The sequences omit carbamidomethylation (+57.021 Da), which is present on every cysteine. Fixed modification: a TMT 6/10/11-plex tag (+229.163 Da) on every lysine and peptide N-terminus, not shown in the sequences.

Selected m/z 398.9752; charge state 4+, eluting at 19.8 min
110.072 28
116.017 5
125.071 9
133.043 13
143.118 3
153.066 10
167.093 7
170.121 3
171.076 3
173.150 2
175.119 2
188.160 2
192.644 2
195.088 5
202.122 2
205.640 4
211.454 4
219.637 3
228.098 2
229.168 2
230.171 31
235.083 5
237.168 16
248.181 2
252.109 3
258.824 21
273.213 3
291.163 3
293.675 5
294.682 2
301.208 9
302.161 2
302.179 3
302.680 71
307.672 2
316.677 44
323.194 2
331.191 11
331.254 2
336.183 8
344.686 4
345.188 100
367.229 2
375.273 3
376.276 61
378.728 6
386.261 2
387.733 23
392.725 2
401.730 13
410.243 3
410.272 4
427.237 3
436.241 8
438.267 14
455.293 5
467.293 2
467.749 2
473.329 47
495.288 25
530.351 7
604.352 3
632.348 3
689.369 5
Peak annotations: 110.072 [Imm-H], 133.043 [Imm-C(cam)], 167.093 [internal HG-CO], 195.088 [internal HG], 211.454 [b4+++], 219.637 [b2++], 230.171 [intact tag], 237.168 [y2++], 252.109 [internal GHG], 273.213 [a1], 301.208 [b1], 307.672 [b4-H2O++], 316.677 [b4++], 336.183 [b5-H2O++], 345.188 [b5++], 376.276 [y1], 392.725 [b6-H2O++], 401.730 [b6++], 410.272 [a2], 438.267 [b2], 467.293 [a3], 473.329 [y2], 495.288 [b3], 530.351 [y3], 604.352 [a4], 632.348 [b4], 689.369 [b5]
Peptide matches:
1. AHGHGICTGPK, probability 0.50
2. AHGHGLCTGPK, probability 0.50
These differ only by I and L, which have the same mass.

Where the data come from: Species of origin: Mus musculus. Sample conditions: material: skeletal muscle. Peptides were produced with trypsin as the protease. Note that the instrument was Q Exactive HF.